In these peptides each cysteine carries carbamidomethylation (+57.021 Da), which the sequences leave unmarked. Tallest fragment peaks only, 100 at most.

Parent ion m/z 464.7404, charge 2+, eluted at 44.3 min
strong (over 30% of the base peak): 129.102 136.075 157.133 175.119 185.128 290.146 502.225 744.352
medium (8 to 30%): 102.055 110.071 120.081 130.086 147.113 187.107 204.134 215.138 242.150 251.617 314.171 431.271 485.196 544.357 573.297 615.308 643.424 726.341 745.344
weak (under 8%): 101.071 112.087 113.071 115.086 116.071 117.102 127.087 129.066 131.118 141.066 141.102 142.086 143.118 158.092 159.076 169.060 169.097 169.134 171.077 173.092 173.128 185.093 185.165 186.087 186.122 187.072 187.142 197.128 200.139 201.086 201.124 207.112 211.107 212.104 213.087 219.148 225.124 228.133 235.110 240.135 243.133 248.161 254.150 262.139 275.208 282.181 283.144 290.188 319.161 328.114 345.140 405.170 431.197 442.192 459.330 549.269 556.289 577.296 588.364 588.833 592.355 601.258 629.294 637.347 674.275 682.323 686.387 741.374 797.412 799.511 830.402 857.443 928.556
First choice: AIELPDDR - almost certain
Formula: C39H65N11O15 | Calculated monoisotopic mass: 927.4662 Da | Matched intensity: 50% | Backbone bonds with an ion: 7 of 7 | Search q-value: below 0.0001 | From protein: LysM domain-containing protein (Rmet_3566, Q1LHD8) | Organism: Cupriavidus metallidurans | Observed mass: 927.466 Da
Identified fragments:
157.133	a2
290.146	y2
185.128	b2
744.352	y6
502.225	y4
175.119	y1
615.308	y5
314.171	b3
102.055	imm. E
215.138	int IE-CO
251.617	y4++
726.341	y6-H2O
485.196	y4-NH3
243.133	int IE
158.092	y1-NH3
405.170	y3
225.124	int IE-H2O
328.114	int PDD
112.087	imm. R-NH3
185.093	int PD-CO
213.087	int PD
857.443	y7

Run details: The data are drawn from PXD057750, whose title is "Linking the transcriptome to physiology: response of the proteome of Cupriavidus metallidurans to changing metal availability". Source organism: Cupriavidus metallidurans CH34. The digest was prepared with trypsin. Precursors were fragmented using HCD; instrument: Orbitrap Exploris 480.